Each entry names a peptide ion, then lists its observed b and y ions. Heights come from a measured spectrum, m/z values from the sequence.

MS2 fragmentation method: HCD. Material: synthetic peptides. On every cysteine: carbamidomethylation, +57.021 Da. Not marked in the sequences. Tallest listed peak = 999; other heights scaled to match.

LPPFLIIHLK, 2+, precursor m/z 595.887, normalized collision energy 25
- 211.144 (260) <b(2)>
- 260.197 (10) <y(2)>
- 308.197 (10) <b(3)>
- 397.256 (20) <y(3)>
- 455.265 (20) <b(4)>
- 490.818 (190) <y(8)++>
- 510.340 (20) <y(4)>
- 539.345 (999) <y(9)++>
- 568.349 (20) <b(5)>
- 623.424 (30) <y(5)>
- 681.433 (10) <b(6)>
- 736.508 (30) <y(6)>
- 883.576 (30) <y(7)>
- 931.576 (10) <b(8)>
- 980.629 (729) <y(8)>

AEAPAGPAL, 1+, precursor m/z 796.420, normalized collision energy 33
- 201.087 (130) <b(2)>
- 203.139 (50) <y(2)>
- 272.124 (140) <b(3)>
- 300.192 (549) <y(3)>
- 357.213 (460) <y(4)>
- 369.177 (80) <b(4)>
- 428.250 (60) <y(5)>
- 440.214 (50) <b(5)>
- 497.235 (130) <b(6)>
- 525.303 (999) <y(6)>
- 594.288 (30) <b(7)>
- 596.340 (230) <y(7)>
- 665.325 (40) <b(8)>

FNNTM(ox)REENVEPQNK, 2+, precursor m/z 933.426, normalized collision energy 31
- 147.113 (50) <y(1)>
- 261.156 (300) <y(2)>
- 262.119 (50) <b(2)>
- 389.214 (30) <y(3)>
- 486.267 (999) <y(4)>
- 576.741 (40) <b(9)++>
- 615.310 (120) <y(5)>
- 626.275 (40) <b(10)++>
- 802.870 (30) <y(13)++>
- 1038.431 (50) <b(8)>
- 1251.542 (130) <b(10)>
- 1380.585 (649) <b(11)>
- 1605.696 (50) <b(13)>

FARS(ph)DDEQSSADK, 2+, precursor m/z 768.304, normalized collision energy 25
- 147.113 (619) <y(1)>
- 262.140 (480) <y(2)>
- 333.177 (490) <y(3)>
- 420.209 (460) <y(4)>
- 507.241 (549) <y(5)>
- 542.212 (370) <b(4)>
- 635.299 (260) <y(6)>
- 657.239 (460) <b(5)>
- 659.251 (380) <y(11)++>
- 695.251 (320) <b(12)++>
- 764.342 (879) <y(7)>
- 772.266 (999) <b(6)>
- 879.369 (639) <y(8)>
- 901.309 (559) <b(7)>
- 1029.367 (480) <b(8)>
- 1274.469 (350) <b(11)>
- 1389.495 (779) <b(12)>